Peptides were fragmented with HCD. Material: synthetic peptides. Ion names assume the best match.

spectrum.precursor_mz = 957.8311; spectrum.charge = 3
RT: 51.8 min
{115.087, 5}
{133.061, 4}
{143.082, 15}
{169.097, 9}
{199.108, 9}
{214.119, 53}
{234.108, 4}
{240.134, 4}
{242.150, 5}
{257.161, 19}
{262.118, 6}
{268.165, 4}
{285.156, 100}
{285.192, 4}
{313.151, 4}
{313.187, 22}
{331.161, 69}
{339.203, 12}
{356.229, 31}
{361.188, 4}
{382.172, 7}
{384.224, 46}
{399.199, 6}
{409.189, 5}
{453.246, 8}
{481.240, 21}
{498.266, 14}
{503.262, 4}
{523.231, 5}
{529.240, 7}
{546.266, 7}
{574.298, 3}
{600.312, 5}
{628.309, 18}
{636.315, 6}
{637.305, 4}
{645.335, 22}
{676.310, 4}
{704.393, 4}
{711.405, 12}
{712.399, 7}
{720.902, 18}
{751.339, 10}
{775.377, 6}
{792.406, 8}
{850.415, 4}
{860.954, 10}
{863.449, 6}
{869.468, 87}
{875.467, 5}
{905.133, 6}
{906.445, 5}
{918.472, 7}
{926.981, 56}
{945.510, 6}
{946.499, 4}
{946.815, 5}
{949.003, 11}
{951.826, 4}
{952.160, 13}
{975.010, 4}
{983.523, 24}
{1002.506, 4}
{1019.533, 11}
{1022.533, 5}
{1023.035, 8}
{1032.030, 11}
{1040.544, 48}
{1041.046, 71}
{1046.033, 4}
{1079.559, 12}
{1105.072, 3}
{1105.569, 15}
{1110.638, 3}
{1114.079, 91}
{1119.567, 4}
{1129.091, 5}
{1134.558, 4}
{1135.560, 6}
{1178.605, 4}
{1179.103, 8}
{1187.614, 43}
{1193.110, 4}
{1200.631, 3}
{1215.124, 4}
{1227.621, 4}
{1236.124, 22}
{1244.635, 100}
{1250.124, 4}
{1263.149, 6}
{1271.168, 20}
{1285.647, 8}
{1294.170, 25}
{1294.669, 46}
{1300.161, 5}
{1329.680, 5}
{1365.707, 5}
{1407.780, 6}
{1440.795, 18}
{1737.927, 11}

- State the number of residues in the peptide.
  27 amino acid residues.

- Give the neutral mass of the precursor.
  Subtract 1.00728 from the m/z and multiply the result by 3: 2870.471 Da.

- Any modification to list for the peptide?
  No reportable modification.

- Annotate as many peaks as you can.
  y1 +N 133.06
y2 +T 234.11
y3 +P 331.16
y7 711.41
y9 +PH 945.51
y13 1440.80
y13^2 720.90
y16 +PAE 1737.93
y16^2 869.47
y17^2 +D 926.98
y18^2 +I 983.52
y19^2 +N 1040.54
y20^2 +F 1114.08
y21^2 +F 1187.61
y22^2 +N 1244.64
y23^2 +V 1294.17
y24^2 +A 1329.68
b2 +AA 143.08
b3 +A 214.12
b4 +A 285.16
b5 +V 384.22
b6 +N 498.27
b7 +F 645.34
b8 +F 792.41
b9 +N 906.45
b10 +I 1019.53
b11 +D 1134.56
b24^2 1271.17
y3-H2O 313.15
y16-NH3^2 860.95
y17-NH3^2 918.47
y18-NH3^2 975.01
y19-NH3^2 1032.03
y20-H2O^2 1105.07
y20-NH3^2 1105.57
y21-H2O^2 1178.61
y21-NH3^2 1179.10
y22-NH3^2 1236.12
b6-NH3 481.24
b7-NH3 628.31
b8-NH3 775.38
b10-NH3 1002.51
a2 115.09
a4 257.16
a5 356.23
prec-H2O^3 951.83
prec-NH3^3 952.16
int PA 169.10
int PT 199.11
int AAV 242.15
int NF 262.12
int PLG 268.17
int AAAV 313.19
int VNF 361.19
int NFF 409.19
int NFFN 523.23
y19^2 M+1 1041.05
b11 M+1 1135.56
y23^2 M+1 1294.67

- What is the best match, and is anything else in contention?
  * AAAAVNFFNIDPAEPELRPHPLGIPTN (confidence 99%)

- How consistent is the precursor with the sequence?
  Calculation gives m/z 957.8311, hence an error of 0.0 ppm.

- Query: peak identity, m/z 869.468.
  The signal at m/z 869.468 corresponds to y16^2, namely the last 16 residues (PAEPELRPHPLGIPTN), charge 2+.

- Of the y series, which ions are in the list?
  y1, y2, y3, y7, y9, y13, y16, y17, y18, y19, y20, y21, y22, y23 and y24.

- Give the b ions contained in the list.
  b2, b3, b4, b5, b6, b7, b8, b9, b10, b11 and b24.